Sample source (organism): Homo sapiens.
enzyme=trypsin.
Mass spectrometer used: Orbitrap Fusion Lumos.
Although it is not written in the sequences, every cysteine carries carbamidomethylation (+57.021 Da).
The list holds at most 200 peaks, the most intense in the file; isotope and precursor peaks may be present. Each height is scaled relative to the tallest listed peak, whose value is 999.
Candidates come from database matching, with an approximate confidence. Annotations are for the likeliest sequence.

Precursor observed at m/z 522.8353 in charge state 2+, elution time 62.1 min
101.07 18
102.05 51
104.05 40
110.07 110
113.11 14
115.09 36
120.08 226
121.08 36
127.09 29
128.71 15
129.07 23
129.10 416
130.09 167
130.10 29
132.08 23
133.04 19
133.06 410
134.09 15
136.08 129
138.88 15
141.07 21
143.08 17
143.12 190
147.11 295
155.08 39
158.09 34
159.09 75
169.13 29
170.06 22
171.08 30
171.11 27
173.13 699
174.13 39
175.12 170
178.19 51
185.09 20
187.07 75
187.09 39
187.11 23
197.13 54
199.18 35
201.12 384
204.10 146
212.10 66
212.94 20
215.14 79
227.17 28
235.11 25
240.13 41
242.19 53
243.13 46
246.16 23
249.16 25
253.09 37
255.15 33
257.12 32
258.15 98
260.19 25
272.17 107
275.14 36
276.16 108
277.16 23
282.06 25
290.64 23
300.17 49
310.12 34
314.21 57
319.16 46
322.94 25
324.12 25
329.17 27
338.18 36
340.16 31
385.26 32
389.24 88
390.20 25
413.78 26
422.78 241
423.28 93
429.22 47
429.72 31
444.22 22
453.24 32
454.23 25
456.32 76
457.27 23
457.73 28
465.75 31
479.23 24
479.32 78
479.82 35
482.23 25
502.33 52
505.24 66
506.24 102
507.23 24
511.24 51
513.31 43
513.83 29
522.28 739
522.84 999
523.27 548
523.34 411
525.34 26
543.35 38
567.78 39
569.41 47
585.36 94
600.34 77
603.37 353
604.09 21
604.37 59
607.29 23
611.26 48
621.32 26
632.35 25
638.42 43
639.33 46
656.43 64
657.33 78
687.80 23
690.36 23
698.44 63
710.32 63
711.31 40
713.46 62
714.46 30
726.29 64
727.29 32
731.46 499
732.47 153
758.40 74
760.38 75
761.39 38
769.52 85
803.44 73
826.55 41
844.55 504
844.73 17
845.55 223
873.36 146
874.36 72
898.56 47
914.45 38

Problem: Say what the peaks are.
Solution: 147.11 y1, 276.16 y2, 389.24 y3, 502.33 y4, 603.37 y5, 731.46 y6, 844.55 y7, 422.78 y7++, 479.32 y8++, 201.12 b2, 314.21 b3, 543.35 b5, 272.17 b5++, 656.43 b6, 769.52 b7, 898.56 b8, 129.10 y1-H2O, 130.09 y1-NH3, 258.15 y2-H2O, 585.36 y5-H2O, 713.46 y6-H2O, 826.55 y7-H2O, 413.78 y7-H2O++, 525.34 b5-H2O, 638.42 b6-H2O, 173.13 a2, 513.83 precursor-H2O++, 522.84 precursor++, 197.13 internal TL-H2O, 199.18 internal LI-CO, 215.14 internal TL, 227.17 internal LI, 242.19 internal IK, 243.13 internal LE, 456.32 internal LIKT, 457.27 internal TLLE, 102.05 immonium E, 130.10 y1-H2O isotope, 174.13 a2 isotope, 423.28 y7++ isotope, 479.82 y8++ isotope, 523.34 precursor++ isotope, 604.37 y5 isotope, 714.46 y6-H2O isotope, 732.47 y6 isotope, 845.55 y7 isotope

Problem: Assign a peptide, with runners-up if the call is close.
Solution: SLIKTLLEK
Assignment confidence: 99%